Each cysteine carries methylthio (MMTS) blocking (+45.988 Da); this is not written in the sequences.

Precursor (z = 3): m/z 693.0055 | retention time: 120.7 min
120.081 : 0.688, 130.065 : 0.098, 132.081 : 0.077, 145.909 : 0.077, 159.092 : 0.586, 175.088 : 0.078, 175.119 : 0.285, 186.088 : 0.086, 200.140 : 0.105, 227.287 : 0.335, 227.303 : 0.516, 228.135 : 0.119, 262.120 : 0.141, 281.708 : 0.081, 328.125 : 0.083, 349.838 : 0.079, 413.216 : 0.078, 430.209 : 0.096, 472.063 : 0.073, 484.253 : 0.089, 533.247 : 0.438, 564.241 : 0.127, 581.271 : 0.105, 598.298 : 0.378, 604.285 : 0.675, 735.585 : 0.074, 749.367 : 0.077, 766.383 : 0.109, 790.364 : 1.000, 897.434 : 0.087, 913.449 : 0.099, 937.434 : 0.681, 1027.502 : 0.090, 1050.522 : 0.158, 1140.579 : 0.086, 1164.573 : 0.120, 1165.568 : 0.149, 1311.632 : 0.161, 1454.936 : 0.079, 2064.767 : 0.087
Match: LNNAANPAFNLFWAGWDR [firm, 99%]
Mods: none; Calculated mass: 2075.9966 Da; Mass error: -0.9 ppm; Explained intensity: 77%; Bond coverage: 12 of 17; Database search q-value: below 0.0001; Protein: Protease 1 (P15636); Observed mass: 2075.995 Da; Termini: one end was not made by the enzyme; Residues whose order the peaks leave open: L1-N2, N3-A4, P7-A8, G15-D17
Ion assignments: immonium F (120.081); immonium W (159.092); y1 (175.119); int NA (186.088); a2 (200.140); b2 (228.135); int FN (262.120); b4 (413.216); int NPAF (430.209); b5 (484.253); y4 (533.247); b6-NH3 (581.271); b6 (598.298); y5 (604.285); b8-NH3 (749.367); b8 (766.383); y6 (790.364); b9 (913.449); y7 (937.434); b10 (1027.502); y8 (1050.522); b11 (1140.579); y9 (1164.573); y9+i (1165.568); y10 (1311.632)

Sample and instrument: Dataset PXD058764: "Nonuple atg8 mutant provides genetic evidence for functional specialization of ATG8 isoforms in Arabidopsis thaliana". The sample under study is from Arabidopsis thaliana. Digestion of the proteins employed trypsin. Note that the data were acquired on Orbitrap Exploris 480 with HCD fragmentation.